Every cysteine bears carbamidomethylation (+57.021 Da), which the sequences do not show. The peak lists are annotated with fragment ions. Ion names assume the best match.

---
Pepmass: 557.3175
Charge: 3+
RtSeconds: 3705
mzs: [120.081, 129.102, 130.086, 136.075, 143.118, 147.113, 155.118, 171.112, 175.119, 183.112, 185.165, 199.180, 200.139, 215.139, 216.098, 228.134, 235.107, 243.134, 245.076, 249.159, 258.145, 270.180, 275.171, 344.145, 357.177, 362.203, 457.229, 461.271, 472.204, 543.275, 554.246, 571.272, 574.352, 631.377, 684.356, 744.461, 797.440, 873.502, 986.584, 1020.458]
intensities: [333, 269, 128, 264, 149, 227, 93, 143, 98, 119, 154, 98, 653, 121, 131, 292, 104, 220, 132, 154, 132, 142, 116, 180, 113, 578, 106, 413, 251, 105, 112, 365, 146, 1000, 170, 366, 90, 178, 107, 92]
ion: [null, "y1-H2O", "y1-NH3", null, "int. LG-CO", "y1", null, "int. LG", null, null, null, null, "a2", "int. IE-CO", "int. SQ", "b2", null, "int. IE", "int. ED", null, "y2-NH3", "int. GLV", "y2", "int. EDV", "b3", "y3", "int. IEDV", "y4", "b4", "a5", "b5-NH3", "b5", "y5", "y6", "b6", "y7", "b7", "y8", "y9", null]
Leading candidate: NIEDVLLELGLVSQK, almost certain, 99%
Mods: none
Formula: C74H128N18O25
Monoisotopic mass: 1668.9298 Da
Mass error: +0.5 ppm
Cleavages seen: 13 of 14
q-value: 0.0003
Protein match: Type II secretion system protein E (Cthe_1107, A3DEG0)
Taxon: Acetivibrio thermocellus
Measured neutral mass: 1668.931 Da
Order not shown by the fragments: N1-I2

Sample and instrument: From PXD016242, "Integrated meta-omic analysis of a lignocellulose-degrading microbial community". The sample: organism: SEM1b microbial consortium (Ruminiclostridium thermocellum, Coprothermobacter proteolyticus, Methanothermobacter thermautotrophicus and others); material: cells from culture; medium: spruce cellulose medium; time: 13 h. enzyme=trypsin. Spectra from Q Exactive, fragmentation method HCD.